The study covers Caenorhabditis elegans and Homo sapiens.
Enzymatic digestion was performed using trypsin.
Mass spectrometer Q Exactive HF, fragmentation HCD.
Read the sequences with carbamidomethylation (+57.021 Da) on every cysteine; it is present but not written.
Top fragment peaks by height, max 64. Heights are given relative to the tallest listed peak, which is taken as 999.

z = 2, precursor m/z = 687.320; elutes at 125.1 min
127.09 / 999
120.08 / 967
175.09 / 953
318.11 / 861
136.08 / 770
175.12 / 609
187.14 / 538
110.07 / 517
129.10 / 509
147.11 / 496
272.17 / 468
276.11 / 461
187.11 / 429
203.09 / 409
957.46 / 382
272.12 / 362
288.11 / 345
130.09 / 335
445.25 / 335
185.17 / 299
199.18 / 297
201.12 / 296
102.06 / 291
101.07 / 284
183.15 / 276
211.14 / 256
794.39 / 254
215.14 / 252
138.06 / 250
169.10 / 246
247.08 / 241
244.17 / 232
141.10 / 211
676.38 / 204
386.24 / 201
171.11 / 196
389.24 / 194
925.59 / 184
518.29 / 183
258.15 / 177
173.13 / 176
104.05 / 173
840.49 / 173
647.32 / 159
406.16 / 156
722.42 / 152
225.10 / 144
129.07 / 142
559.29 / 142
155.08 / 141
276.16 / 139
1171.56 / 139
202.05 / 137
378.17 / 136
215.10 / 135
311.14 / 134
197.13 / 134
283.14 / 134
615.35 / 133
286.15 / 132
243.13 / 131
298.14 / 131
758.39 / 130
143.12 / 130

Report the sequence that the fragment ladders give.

The precursor ion at m/z 687.320 carries charge 2+, so its neutral mass is 1372.625 Da.

y ladder from the C-terminus, baseline water + proton = 19.018:
y1 147.11: +128.09 = K
y2 276.16: +129.05 = E
y3 389.24: +113.08 = L/I
y4 518.29: +129.05 = E
y5 647.32: +129.03 = E
y6 794.39: +147.07 = F
y7 957.46: +163.07 = Y
y9 1171.56: +214.10 = maybe D + V; order not shown
Last y ion to MH+: 202.07 = maybe A + M, or D + S; order not shown

Stepping through the b ions from the N-terminus, beginning from a proton (1.007):
b2 203.09: +202.08 = maybe A + M, or T + T; order not shown
b3 318.11: +115.02 = D

Joining the ladders at b 318.11 and y 957.46: 99.07 = V

Result: [202.08 Da]DVYFEELEK, incomplete where a mass is shown. Any L could be I.

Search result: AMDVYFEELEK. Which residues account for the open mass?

AM accounts for the 202.08 gap (calc. 202.078).
Peptide mass: 1372.622 Da (calculated).

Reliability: confident, 99%
Matched peaks:
102.06: immonium E
104.05: immonium M
120.08: immonium F
129.10: y1-H2O
130.09: y1-NH3
136.08: immonium Y
147.11: y1
175.09: a2
203.09: b2
258.15: y2-H2O
276.16: y2
318.11: b3
378.17: int(DVY)
389.24: y3
518.29: y4
647.32: y5
794.39: y6
957.46: y7
1171.56: y9